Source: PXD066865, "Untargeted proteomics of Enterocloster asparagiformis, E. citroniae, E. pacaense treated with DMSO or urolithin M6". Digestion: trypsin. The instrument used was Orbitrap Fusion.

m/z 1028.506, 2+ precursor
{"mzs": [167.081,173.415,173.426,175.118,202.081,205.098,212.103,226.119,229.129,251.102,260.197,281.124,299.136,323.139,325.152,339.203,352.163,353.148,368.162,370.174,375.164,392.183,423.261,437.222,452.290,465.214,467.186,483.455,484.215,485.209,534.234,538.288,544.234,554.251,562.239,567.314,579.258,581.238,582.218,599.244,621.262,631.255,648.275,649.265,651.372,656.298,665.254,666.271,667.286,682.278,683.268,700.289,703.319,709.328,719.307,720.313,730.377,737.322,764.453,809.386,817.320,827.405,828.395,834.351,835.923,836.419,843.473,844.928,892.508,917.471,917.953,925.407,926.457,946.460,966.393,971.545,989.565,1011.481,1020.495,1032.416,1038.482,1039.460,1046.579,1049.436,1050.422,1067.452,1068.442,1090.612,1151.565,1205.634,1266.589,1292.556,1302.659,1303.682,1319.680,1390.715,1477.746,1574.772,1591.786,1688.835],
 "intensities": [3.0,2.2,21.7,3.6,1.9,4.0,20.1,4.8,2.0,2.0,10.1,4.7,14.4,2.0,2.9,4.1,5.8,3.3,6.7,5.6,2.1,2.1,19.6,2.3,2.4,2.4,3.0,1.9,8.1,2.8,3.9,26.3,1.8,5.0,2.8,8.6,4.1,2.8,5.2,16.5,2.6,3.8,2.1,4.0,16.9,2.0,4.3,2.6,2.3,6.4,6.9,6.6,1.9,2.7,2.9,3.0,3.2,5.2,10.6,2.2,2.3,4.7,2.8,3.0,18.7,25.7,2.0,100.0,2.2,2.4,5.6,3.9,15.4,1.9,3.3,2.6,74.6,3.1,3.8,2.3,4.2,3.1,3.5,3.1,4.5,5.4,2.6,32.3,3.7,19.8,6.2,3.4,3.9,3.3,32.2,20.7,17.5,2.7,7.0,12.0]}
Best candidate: FGYPNSANDTPQLLDYLK - high
PTMs: none
Matched intensity: 79%
Bonds covered: 15 of 17
Source protein: Sugar phosphate isomerase/epimerase (ABID13_002833, A0A3E2VS48)
Residues whose order the peaks leave open: F1-G2, L17-K18
Labelled peaks: internal NS = 202.08 | b2 = 205.10 | internal PN = 212.10 | internal PQ = 226.12 | y2 = 260.20 | internal PNS-H2O = 281.12 | internal PNS = 299.14 | internal PQL = 339.20 | b3 = 368.16 | internal PNSA = 370.17 | internal YPN = 375.16 | internal LDY = 392.18 | y3 = 423.26 | b4 = 465.21 | internal PNSAN = 484.22 | y4 = 538.29 | b5-NH3 = 562.24 | internal PQLLD = 567.31 | b5 = 579.26 | internal PNSAND = 599.24 | b6-H2O = 648.28 | b6-NH3 = 649.27 | y5 = 651.37 | a7 = 709.33 | b7-H2O = 719.31 | b7-NH3 = 720.31 | y13-H2O++ = 730.38 | b7 = 737.32 | y6 = 764.45 | b8-NH3 = 834.35 | y15-H2O++ = 835.92 | y15-NH3++ = 836.42 | y15++ = 844.93 | y7 = 892.51 | y16-H2O++ = 917.47 | y16-NH3++ = 917.95 | y16++ = 926.46 | y17-NH3++ = 946.46 | b9 = 966.39 | y8-H2O = 971.55 | y8 = 989.57 | b10-H2O = 1049.44 | b10-NH3 = 1050.42 | b10 = 1067.45 | y9 = 1090.61 | y10 = 1205.63 | b12 = 1292.56 | y11-NH3 = 1302.66 | y11 = 1319.68 | y12 = 1390.72 | y13 = 1477.75 | y14-NH3 = 1574.77 | y14 = 1591.79 | y15 = 1688.84